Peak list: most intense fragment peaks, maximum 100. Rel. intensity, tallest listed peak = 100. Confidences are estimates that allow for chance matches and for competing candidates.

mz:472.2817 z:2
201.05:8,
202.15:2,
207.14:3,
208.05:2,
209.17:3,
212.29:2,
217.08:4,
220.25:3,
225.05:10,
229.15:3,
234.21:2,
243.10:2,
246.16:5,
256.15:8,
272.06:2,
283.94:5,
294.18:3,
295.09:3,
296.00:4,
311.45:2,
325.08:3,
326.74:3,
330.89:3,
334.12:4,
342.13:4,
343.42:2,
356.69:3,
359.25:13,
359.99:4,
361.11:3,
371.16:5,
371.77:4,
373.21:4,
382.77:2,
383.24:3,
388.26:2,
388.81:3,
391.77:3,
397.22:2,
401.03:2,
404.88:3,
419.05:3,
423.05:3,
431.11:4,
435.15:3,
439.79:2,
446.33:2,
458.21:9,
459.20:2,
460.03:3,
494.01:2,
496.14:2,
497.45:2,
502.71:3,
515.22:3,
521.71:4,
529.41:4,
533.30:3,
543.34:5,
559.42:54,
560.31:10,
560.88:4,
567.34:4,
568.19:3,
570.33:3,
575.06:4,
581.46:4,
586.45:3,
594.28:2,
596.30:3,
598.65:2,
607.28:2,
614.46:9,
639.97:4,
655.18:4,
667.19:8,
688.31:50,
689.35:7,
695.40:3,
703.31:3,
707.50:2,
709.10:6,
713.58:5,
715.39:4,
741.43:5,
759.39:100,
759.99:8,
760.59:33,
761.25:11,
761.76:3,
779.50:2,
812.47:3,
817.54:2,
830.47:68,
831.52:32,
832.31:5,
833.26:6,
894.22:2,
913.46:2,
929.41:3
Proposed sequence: IAAETVLAR
Confidence in the match: 0.99
Modified residues: none
Chemical formula: C41H74N12O13
Calculated mass: 942.5498 Da
Error: -1.0 ppm
Share of listed intensity explained: 52%
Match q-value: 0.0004
Fragment annotation: 229.15 y2-NH3+ | 246.16 y2+ | 256.15 b3+ | 359.25 y3+ | 458.21 y4+ | 459.20 y4+ isotope | 559.42 y5+ | 560.31 y5+ isotope | 567.34 b6-H2O+ | 688.31 y6+ | 689.35 y6+ isotope | 759.39 y7+ | 812.47 y8-H2O+ | 830.47 y8+ | 831.52 y8+ isotope

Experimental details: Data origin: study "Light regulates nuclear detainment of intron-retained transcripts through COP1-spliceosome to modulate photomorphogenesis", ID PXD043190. The sample analysed here came from Arabidopsis thaliana. Experimental condition: genotype: DCS6 overexpression (YFP tag); treatment: immunoprecipitation bait DCS6 (YFP tag). Digestion protease: trypsin. Instrument and fragmentation method: Orbitrap Fusion, HCD. Fragments were measured at unit resolution, so match them within 0.5 m/z.